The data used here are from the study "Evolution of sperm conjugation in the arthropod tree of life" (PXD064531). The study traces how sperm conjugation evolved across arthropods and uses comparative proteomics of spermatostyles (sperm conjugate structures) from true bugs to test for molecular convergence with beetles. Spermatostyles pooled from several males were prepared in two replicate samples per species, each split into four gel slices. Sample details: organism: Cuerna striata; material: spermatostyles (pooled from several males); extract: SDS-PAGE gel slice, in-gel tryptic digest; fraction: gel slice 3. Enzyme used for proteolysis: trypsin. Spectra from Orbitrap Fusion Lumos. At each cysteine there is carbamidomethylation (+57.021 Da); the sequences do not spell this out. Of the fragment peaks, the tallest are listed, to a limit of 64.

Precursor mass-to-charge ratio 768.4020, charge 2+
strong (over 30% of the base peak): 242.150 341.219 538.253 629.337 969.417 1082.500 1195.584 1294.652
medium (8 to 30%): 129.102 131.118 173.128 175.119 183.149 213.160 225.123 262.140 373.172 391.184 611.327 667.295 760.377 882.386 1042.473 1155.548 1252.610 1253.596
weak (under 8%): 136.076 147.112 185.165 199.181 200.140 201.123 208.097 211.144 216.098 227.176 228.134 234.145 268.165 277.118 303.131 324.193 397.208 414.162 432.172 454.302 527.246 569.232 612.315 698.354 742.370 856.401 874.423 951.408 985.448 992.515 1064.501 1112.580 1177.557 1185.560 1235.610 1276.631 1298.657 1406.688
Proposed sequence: LQVLLSNTEFEDK
Conf.: 0.99
Also possible: none
PTMs: none | Formula: C68H110N16O24 | Precursor mass error: +1.0 ppm | Intensity explained: 63% | Cleavages seen: 10 of 12 | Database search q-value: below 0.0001 | Neutral mass: 1534.789 Da
Labelled peaks: 242.150 b(2); 969.417 y(8); 1082.500 y(9); 1195.584 y(10); 341.219 b(3); 1294.652 y(11); 538.253 y(4); 225.123 b(2)-NH3; 882.386 y(7); 262.140 y(2); 667.295 y(5); 129.102 y(1)-H2O; 213.160 VL internal; 173.128 LS-CO internal; 373.172 y(3)-H2O; 391.184 y(3); 201.123 LS internal; 185.165 VL-CO internal; 228.134 QV internal; 216.098 NT internal; 147.112 y(1); 200.140 QV-CO internal; 454.302 b(4); 951.408 y(8)-H2O; 324.193 b(3)-NH3; 432.172 SNTE internal; 227.176 LL internal; 277.118 EF internal; 199.181 LL-CO internal; 303.131 SNT internal